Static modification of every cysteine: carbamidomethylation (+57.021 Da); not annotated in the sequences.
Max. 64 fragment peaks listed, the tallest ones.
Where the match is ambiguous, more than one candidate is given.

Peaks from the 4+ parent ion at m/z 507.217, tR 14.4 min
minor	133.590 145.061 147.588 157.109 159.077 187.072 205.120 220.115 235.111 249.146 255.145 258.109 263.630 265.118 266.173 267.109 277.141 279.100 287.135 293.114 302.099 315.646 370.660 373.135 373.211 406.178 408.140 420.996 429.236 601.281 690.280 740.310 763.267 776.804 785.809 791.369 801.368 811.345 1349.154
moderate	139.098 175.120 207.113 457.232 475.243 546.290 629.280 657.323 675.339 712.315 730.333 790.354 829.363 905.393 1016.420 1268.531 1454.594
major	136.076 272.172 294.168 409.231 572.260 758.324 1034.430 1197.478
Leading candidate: RHYN(deam)GEAYEDDEHHPR
Probability correct: 0.99
Runners-up: -
Modified residues: deamidation on N4; Matched intensity: 86%; Bond coverage: 14 of 15
Identified fragments:
136.076  Y immonium
147.588  b2 2+
157.109  y1-H2O
159.077  int. GE-CO
175.120  y1
187.072  int. GE
205.120  y3 2+
220.115  b3-H2O 2+
255.145  y2-NH3
258.109  int. GEA
265.118  int. YE-CO
266.173  a2
267.109  int. EH
272.172  y2
277.141  b2-NH3
279.100  int. YN(deam)
293.114  int. YE
294.168  b2
302.099  int. N(deam)GE
370.660  b6-H2O 2+
373.135  int. N(deam)GEA
406.178  b7-H2O 2+
408.140  int. YED
409.231  y3
429.236  a3
457.232  b3
546.290  y4
572.260  b4
629.280  b5
657.323  y5-H2O
675.339  y5
690.280  y11-H2O 2+
730.333  a6
740.310  b6-H2O
758.324  b6
776.804  y13-NH3 2+
790.354  y6
801.368  a7
811.345  b7-H2O
829.363  b7
905.393  y7
1016.420  y8-H2O
1034.430  y8
1268.531  y10
1454.594  y12

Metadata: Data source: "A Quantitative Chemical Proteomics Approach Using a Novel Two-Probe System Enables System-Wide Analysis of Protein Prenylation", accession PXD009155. Species listed for the study: Homo sapiens and Mus musculus. The proteins had been digested by trypsin. Acquisition was done on Q Exactive.